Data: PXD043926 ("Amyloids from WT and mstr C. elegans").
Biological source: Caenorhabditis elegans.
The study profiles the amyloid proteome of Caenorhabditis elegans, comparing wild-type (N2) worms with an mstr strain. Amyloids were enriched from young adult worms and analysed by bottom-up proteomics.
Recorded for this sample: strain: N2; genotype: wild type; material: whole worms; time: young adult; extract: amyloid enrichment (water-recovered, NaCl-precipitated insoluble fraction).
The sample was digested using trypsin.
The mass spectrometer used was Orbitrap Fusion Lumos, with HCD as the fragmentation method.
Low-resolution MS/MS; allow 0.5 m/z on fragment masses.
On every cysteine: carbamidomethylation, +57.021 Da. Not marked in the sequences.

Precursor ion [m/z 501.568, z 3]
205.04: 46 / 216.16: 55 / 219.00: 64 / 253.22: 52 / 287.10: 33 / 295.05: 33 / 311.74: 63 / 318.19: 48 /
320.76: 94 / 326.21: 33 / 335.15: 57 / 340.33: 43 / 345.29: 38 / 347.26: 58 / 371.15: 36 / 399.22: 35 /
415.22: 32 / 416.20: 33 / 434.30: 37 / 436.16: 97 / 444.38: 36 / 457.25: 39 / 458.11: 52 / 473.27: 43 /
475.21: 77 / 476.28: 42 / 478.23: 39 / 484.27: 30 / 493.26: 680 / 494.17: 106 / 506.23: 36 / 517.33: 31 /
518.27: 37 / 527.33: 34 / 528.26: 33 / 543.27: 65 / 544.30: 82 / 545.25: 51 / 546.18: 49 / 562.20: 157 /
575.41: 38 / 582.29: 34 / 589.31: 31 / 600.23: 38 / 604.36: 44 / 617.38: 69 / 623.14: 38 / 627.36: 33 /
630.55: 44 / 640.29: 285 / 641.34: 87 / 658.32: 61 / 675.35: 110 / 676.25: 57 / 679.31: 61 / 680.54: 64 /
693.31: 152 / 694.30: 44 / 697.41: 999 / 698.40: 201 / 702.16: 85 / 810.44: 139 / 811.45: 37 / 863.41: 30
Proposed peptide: FASQAGMIGFGTCR
Estimated confidence: high, 99%
Molecular formula: C64H99N19O19S2
Intensity explained: 65%
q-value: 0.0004
Protein's organism: Caenorhabditis elegans
Observed mass: 1501.682 Da
Stretches of unproven order: F1-Q4, A5-G6, C13-R14
Matched peaks:
205.04: 46 unassigned / 216.16: 55 unassigned / 219.00: 64 unassigned / 253.22: 52 unassigned / 287.10: 33 unassigned / 295.05: 33 unassigned / 311.74: 63 unassigned / 318.19: 48 unassigned /
320.76: 94 y5++ / 326.21: 33 unassigned / 335.15: 57 y2+ / 340.33: 43 unassigned / 345.29: 38 unassigned / 347.26: 58 unassigned / 371.15: 36 unassigned / 399.22: 35 unassigned /
415.22: 32 unassigned / 416.20: 33 b4-H2O+ / 434.30: 37 b4+ / 436.16: 97 y3+ / 444.38: 36 unassigned / 457.25: 39 unassigned / 458.11: 52 unassigned / 473.27: 43 unassigned /
475.21: 77 y4-H2O+ / 476.28: 42 unassigned / 478.23: 39 unassigned / 484.27: 30 unassigned / 493.26: 680 y4+ / 494.17: 106 y4+ M+1 / 506.23: 36 unassigned / 517.33: 31 unassigned /
518.27: 37 unassigned / 527.33: 34 unassigned / 528.26: 33 unassigned / 543.27: 65 unassigned / 544.30: 82 b6-H2O+ / 545.25: 51 unassigned / 546.18: 49 unassigned / 562.20: 157 b6+ /
575.41: 38 unassigned / 582.29: 34 unassigned / 589.31: 31 unassigned / 600.23: 38 unassigned / 604.36: 44 unassigned / 617.38: 69 unassigned / 623.14: 38 unassigned / 627.36: 33 unassigned /
630.55: 44 unassigned / 640.29: 285 y5+ / 641.34: 87 y5+ M+1 / 658.32: 61 unassigned / 675.35: 110 b7-H2O+ / 676.25: 57 unassigned / 679.31: 61 y6-H2O+ / 680.54: 64 unassigned /
693.31: 152 b7+ / 694.30: 44 b7+ M+1 / 697.41: 999 y6+ / 698.40: 201 y6+ M+1 / 702.16: 85 unassigned / 810.44: 139 y7+ / 811.45: 37 y7+ M+1 / 863.41: 30 b9+